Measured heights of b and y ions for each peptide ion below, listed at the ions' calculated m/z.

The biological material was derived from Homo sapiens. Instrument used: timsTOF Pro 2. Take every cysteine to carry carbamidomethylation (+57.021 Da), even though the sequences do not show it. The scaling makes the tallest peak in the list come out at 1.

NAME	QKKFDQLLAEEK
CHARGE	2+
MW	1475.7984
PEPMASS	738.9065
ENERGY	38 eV
ProductMz|RelativeIntensity|label
257.161|0.85|b(2)
276.155|0.24|y(2)
405.198|0.28|y(3)
476.235|0.85|y(4)
532.324|0.38|b(4)
589.319|0.81|y(5)
647.351|0.09|b(5)
702.403|0.34|y(6)
830.462|1.00|y(7)
888.494|0.39|b(7)
945.489|0.09|y(8)
1072.615|0.45|b(9)
1092.557|0.48|y(9)
1201.658|0.09|b(10)
1220.652|0.79|y(10)
1330.700|0.21|b(11)
END

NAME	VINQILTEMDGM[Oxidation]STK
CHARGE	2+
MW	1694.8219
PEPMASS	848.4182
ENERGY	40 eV
ProductMz|RelativeIntensity|label
327.203|0.83|b(3)
455.261|0.68|b(4)
539.249|0.21|y(5)
568.345|0.55|b(5)
654.276|0.21|y(6)
681.429|0.47|b(6)
785.317|0.47|y(7)
1015.407|1.00|y(9)
1128.491|0.32|y(10)
1241.575|0.21|y(11)
1483.677|0.77|y(13)
END

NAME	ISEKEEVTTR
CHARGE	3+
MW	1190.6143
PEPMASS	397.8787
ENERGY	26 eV
ProductMz|RelativeIntensity|label
276.167|0.30|y(2)
377.214|0.66|y(3)
431.735|0.79|y(7)++
476.283|0.32|y(4)
539.772|1.00|y(9)++
587.304|0.29|b(5)
605.325|0.62|y(5)
734.368|0.96|y(6)
862.463|0.66|y(7)
END

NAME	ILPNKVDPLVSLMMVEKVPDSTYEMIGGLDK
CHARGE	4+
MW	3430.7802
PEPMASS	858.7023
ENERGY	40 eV
ProductMz|RelativeIntensity|label
227.175|0.29|b(2)
262.140|0.04|y(2)
324.228|0.14|b(3)
375.224|0.11|y(3)
432.245|0.11|y(4)
438.271|0.18|b(4)
439.261|0.20|b(8)++
489.267|1.00|y(5)
495.803|0.11|b(9)++
513.252|0.25|y(9)++
545.337|0.26|b(10)++
566.366|0.10|b(5)
588.853|0.23|b(11)++
602.351|0.80|y(6)
645.395|0.13|b(12)++
665.434|0.31|b(6)
710.915|0.10|b(13)++
713.332|0.25|y(13)++
733.391|0.22|y(7)
762.866|0.13|y(14)++
776.435|0.27|b(14)++
780.461|0.34|b(7)
826.914|0.19|y(15)++
862.434|0.28|y(8)
877.514|0.05|b(8)
891.435|0.39|y(16)++
940.969|0.23|y(17)++
954.539|0.25|b(17)++
990.598|0.09|b(9)
1004.073|0.25|b(18)++
1006.489|0.39|y(18)++
1025.497|0.14|y(9)
1072.010|0.25|y(19)++
1089.667|0.20|b(10)
1126.545|0.11|y(10)
1128.552|0.17|y(20)++
1172.068|0.18|y(21)++
1176.699|0.21|b(11)
1213.577|0.06|y(11)
1221.602|0.15|y(22)++
1289.783|0.06|b(12)
1326.670|0.15|y(24)++
1328.604|0.13|y(12)
1350.205|0.05|b(24)++
1384.184|0.09|y(25)++
1420.823|0.05|b(13)
1425.657|0.27|y(13)
1524.725|0.14|y(14)
1551.864|0.09|b(14)
1650.932|0.05|b(15)
1652.820|0.09|y(15)
END